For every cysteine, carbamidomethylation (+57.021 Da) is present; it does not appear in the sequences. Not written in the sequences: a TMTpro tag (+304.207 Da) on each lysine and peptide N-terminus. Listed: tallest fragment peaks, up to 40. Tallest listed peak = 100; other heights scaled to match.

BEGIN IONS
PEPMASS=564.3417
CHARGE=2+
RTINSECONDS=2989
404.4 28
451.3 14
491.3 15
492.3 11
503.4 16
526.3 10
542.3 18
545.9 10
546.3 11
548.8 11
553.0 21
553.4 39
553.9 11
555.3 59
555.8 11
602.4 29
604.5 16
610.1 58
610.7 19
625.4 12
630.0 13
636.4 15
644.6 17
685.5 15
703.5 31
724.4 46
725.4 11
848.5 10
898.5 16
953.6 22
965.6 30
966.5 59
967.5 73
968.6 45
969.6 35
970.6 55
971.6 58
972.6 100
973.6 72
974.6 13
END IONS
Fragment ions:
b1 404.4
b2 503.4
y4 526.3
precursor-18^2 555.3
b3 602.4
y5 625.4
b4-18 685.5
b4 703.5
y6 724.4
y6 M+1 725.4
b5-18 848.5
b6 953.6
Putative peptide: VVVTYSR
Assignment confidence: 0.99
Elemental formula: C45[13C]7H87N11[15N]2O14
Calculated mass: 1126.6671 Da
Bond coverage: 5 of 6
Measured neutral mass: 1126.669 Da
Order not fixed by the main ion series: Y5-S6

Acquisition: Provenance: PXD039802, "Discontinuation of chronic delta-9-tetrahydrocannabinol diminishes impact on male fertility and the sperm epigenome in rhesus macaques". The sample comes from Macaca mulatta. Experimental condition: run type: fraction series; material: seminal fluid; mixed conditions: pre-THC, moderate THC, heavy THC and post-discontinuation samples plus pooled reference. The protease here was trypsin. These spectra were measured on Orbitrap Fusion. The fragment scans are low resolution (about ±0.5 m/z).